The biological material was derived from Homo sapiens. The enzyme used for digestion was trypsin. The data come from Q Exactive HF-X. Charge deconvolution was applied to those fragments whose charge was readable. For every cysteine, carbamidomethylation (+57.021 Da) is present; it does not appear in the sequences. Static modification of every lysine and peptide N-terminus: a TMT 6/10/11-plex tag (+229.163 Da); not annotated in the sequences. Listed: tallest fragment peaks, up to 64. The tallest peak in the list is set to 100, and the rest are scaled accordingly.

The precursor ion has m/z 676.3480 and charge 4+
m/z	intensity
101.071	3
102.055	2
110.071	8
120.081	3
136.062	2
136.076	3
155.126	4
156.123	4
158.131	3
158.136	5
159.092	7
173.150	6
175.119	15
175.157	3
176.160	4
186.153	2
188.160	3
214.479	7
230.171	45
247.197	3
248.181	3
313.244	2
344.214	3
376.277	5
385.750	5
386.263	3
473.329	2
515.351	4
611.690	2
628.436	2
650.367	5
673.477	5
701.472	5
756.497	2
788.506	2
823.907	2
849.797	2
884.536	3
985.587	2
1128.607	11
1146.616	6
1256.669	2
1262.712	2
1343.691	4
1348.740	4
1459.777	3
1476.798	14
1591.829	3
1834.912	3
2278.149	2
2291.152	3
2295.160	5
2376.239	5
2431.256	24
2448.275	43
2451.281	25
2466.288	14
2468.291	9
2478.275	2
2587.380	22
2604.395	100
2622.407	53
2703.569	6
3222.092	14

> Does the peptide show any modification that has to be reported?
Yes: phosphorylation on S3.

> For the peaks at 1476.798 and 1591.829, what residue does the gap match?
With a residue mass of 115.027, aspartate (D) matches the gap of 115.031.

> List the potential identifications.
1) NKS(+79.97)NEDQSMGNWQIKR (prob. 0.99)

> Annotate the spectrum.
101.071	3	immonium Q
102.055	2	immonium E
110.071	8	?
120.081	3	?
136.062	2	?
136.076	3	?
155.126	4	?
156.123	4	?
158.131	3	?
158.136	5	?
159.092	7	immonium W
173.150	6	?
175.119	15	y1
175.157	3	?
176.160	4	?
186.153	2	?
188.160	3	?
214.479	7	?
230.171	45	intact tag
247.197	3	?
248.181	3	?
313.244	2	?
344.214	3	b1
376.277	5	?
385.750	5	b3-H3PO4++
386.263	3	?
473.329	2	?
515.351	4	y2-NH3
611.690	2	?
628.436	2	y3-NH3
650.367	5	?
673.477	5	a2
701.472	5	b2
756.497	2	y4-NH3
788.506	2	?
823.907	2	?
849.797	2	?
884.536	3	b4-H3PO4
985.587	2	?
1128.607	11	b6-H3PO4
1146.616	6	?
1256.669	2	b7-H3PO4
1262.712	2	?
1343.691	4	b8-H3PO4
1348.740	4	y9
1459.777	3	y10-NH3
1476.798	14	y10
1591.829	3	y11
1834.912	3	y13
2278.149	2	?
2291.152	3	?
2295.160	5	?
2376.239	5	?
2431.256	24	?
2448.275	43	?
2451.281	25	?
2466.288	14	?
2468.291	9	?
2478.275	2	?
2587.380	22	?
2604.395	100	?
2622.407	53	?
2703.569	6	?
3222.092	14	?

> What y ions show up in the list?
y1, y9, y10, y11 and y13.

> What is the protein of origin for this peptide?
Prelamin-A/C (LMNA, P02545), residues 456 to 471.

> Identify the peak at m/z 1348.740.
Ion: y9. m/z: 1348.740. Corresponds to the last 9 residues (SMGNWQIKR), charge 1+.